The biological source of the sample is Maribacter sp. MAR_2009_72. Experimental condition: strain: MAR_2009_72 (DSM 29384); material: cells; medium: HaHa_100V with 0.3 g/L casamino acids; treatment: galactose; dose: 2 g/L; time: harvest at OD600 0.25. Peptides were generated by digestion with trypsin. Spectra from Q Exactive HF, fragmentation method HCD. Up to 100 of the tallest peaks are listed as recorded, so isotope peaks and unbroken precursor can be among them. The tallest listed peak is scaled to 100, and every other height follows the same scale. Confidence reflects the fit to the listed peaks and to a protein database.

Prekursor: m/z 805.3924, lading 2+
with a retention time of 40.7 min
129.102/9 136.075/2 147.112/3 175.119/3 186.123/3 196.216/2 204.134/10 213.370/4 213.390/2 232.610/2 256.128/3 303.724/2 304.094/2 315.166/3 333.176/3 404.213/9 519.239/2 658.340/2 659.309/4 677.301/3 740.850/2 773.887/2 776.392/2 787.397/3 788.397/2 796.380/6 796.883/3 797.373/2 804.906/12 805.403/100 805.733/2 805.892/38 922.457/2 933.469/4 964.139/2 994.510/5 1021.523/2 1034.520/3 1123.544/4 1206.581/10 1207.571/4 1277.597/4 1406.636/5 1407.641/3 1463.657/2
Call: SSVIDRFQTGN(deam)AEGK [98%]
Elemental formula: C67H108N20O26
Monoisotopic mass: 1608.7744 Da
Precursor error: -2.6 ppm
Order not shown by the fragments: S1-R6, F7-Q8
Matched peaks: 129.102: y1-H2O | 147.112: y1 | 186.123: y2-H2O | 204.134: y2 | 256.128: b3-H2O | 315.166: y3-H2O | 333.176: y3 | 404.213: y4 | 519.239: y5 | 658.340: b6 | 659.309: y7-H2O | 677.301: y7 | 787.397: b7-H2O | 788.397: b7-H2O M+1 | 796.380: precursor-H2O²⁺ | 796.883: precursor-H2O²⁺ M+1 | 933.469: b8 | 1034.520: b9 | 1206.581: b11 | 1277.597: b12 | 1406.636: b13 | 1407.641: b13 M+1 | 1463.657: b14